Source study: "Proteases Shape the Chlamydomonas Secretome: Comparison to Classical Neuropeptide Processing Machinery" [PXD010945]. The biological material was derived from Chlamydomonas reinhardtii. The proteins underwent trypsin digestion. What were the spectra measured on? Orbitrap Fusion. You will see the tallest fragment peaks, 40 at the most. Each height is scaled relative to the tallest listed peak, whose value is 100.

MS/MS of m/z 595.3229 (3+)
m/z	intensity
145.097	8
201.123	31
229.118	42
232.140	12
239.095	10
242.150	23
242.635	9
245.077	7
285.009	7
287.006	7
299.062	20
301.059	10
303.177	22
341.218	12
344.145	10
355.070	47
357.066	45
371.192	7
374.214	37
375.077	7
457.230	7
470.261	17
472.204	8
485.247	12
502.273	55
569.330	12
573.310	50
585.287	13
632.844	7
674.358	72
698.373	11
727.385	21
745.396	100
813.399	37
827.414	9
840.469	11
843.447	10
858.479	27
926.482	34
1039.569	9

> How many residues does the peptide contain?
Length: 17 residues.

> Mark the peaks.
mz,ion
232.140,y(2)
303.177,y(3)
374.214,y(4)
502.273,y(5)
573.310,y(6)
674.358,y(7)
745.396,y(8)
858.479,y(9)
229.118,b(2)
470.261,b(4)
569.330,b(5)
698.373,b(6)
813.399,b(7)
926.482,b(8)
1039.569,b(9)
485.247,y(5)-NH3
727.385,y(8)-H2O
840.469,y(9)-H2O
201.123,a(2)
242.150,int(LQ)
245.077,int(ED)
341.218,int(LQV)
344.145,int(VED)
371.192,int(ELQ)
457.230,int(VEDI)
472.204,int(QVED)

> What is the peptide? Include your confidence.
VELQVEDIIATAQAAGR
Confidence in the match: 99%
Could also be: none

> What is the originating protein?
3'(2'),5'-bisphosphate nucleotidase 1 (CHLRE_08g376100v5, A0A2K3DHQ7), residues 24 to 40.

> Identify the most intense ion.
The identity of the m/z 745.396 peak is y(8): the last 8 residues (ATAQAAGR), charge 1+.

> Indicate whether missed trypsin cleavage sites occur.
None were missed.